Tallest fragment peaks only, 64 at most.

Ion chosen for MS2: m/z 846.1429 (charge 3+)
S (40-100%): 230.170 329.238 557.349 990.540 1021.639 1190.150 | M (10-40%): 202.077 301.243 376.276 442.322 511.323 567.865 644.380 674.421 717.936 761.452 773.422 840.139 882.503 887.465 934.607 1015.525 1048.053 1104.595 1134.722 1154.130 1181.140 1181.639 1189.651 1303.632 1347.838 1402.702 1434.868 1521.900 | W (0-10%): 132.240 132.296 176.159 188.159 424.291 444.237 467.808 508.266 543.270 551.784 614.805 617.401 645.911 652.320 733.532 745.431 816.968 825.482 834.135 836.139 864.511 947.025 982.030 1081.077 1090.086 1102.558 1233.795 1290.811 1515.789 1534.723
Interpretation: [TMT6plex]-VLDSENQSSGGVLSSNK[TMT6plex]K[TMT6plex], 0.99
PTMs: a TMT 6/10/11-plex tag on the N-terminus, a TMT 6/10/11-plex tag on K17 and a TMT 6/10/11-plex tag on K18
Mass error: -1.7 ppm
Residues whose order the peaks leave open: none
Interpreted peaks: tag ion 230.170, a1 301.243, b1 329.238, y1 376.276, y3++ 424.291, b2 442.322, y4++ 467.808, y5++ 511.323, b3 557.349, y6++ 567.865, y7++ 617.401, b4 644.380, y8++ 645.911, y9++ 674.421, y10++ 717.936, y2 733.532, a5 745.431, y11++ 761.452, b5 773.422, y12-NH3++ 816.968, y12++ 825.482, precursor-H2O+++ 840.139, y13++ 882.503, b6 887.465, y4 934.607, y14++ 947.025, y15-NH3++ 982.030, y15++ 990.540, b7 1015.525, y5 1021.639, y16++ 1048.053, b17++ 1081.077, b8 1102.558, y17++ 1104.595, y6 1134.722, y7 1233.795, y8 1290.811, b11 1303.632, y9 1347.838, b12 1402.702, y10 1434.868, b13 1515.789, y11 1521.900

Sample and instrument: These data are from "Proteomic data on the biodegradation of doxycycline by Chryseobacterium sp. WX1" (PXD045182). Source species: Chryseobacterium sp. P567. Recorded for this sample: strain: WX1; material: cells; time: 24 h; medium: doxycycline degradation medium. The peptides result from digestion with trypsin. Peptides were fragmented with HCD and the spectra were recorded on Orbitrap Exploris 480.